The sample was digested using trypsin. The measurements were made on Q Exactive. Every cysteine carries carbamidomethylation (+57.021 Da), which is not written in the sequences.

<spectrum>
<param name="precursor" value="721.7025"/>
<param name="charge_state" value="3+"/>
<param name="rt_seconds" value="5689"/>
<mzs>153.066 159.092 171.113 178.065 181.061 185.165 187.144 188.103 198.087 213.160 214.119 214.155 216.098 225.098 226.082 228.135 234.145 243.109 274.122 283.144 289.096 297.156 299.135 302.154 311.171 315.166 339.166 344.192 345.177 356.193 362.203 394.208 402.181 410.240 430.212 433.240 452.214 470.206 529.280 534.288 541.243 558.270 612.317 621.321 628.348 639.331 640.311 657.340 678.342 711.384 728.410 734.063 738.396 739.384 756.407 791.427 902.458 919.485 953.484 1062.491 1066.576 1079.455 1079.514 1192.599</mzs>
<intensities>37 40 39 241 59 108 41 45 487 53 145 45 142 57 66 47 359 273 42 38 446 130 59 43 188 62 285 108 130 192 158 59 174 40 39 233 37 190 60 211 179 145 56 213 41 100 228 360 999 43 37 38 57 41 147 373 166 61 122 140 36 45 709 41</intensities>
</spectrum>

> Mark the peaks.
y2 +SK at 234.15 | y3 +Q at 362.20 | y4 +A at 433.24 | y5 +T at 534.29 | y6 +S at 621.32 | y7 +G at 678.34 | y8 +L at 791.43 | y9 +Q at 919.49 | y10 +C at 1079.51 | y11 +I at 1192.60 | b2 +QN at 243.11 | b3 +I at 356.19 | b5 +MA at 558.27 | b6 +V at 657.34 | b7 +V at 756.41 | y3-H2O at 344.19 | y3-NH3 at 345.18 | y9-NH3 at 902.46 | y10-NH3 at 1062.49 | b2-H2O at 225.10 | b2-NH3 at 226.08 | b3-NH3 at 339.17 | b4-NH3 at 470.21 | b5-NH3 at 541.24 | b6-H2O at 639.33 | b6-NH3 at 640.31 | b7-H2O at 738.40 | b7-NH3 at 739.38 | b9-H2O at 953.48 | b10-H2O at 1066.58 | a7 at 728.41 | internal AV at 171.11 | internal NT-CO at 188.10 | internal NT-H2O at 198.09 | internal VN at 214.12 | internal NT at 216.10 | internal NI at 228.14 | internal IC at 274.12 | internal CQ at 289.10 | internal VNT-H2O at 297.16 | internal MAV at 302.15 | internal VNT at 315.17 | internal ICQ at 402.18 | internal NIMA at 430.21

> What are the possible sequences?
QNIMAVVNTICQLGSTAQSK
Certainty: 99%